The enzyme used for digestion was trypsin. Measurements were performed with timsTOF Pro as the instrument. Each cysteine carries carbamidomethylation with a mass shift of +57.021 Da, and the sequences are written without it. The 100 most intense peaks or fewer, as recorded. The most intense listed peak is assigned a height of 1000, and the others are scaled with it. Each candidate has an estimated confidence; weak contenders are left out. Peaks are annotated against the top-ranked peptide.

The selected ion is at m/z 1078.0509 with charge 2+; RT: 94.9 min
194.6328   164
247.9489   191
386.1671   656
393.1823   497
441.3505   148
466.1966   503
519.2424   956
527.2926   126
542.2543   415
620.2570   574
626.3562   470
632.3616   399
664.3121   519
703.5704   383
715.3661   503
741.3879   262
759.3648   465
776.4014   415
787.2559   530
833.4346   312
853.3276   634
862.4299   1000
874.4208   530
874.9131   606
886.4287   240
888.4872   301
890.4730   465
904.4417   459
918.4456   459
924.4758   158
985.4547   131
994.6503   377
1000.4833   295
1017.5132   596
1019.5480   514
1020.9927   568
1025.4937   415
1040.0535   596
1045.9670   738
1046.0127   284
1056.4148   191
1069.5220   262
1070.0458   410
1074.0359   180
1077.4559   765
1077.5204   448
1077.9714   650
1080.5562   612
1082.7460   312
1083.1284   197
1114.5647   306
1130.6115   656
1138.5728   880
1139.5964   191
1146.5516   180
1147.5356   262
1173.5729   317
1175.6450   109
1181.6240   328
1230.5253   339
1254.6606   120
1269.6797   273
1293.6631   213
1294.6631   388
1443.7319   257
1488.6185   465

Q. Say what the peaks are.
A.
y4: 519.2424
y6 +PV: 715.3661
y7 +F: 862.4299
y8 +Y: 1025.4937
y9 +L: 1138.5728
b5: 527.2926
b6 +V: 626.3562
b7 +D: 741.3879
b8 +Y: 904.4417
b9 +L: 1017.5132
b10 +L: 1130.6115
b11 +Y: 1293.6631
b8-18: 886.4287
b9-17: 1000.4833
parent-17^2: 1069.5220

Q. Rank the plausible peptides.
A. IEINGVDYLLYFPVTQDR [0.99]

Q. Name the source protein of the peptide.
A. Small ribosomal subunit protein uS9m (MRPS9, Q58DQ5), residues 293 to 310.

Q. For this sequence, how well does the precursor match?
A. -5.8 ppm, based on a calculated m/z of 1078.0571.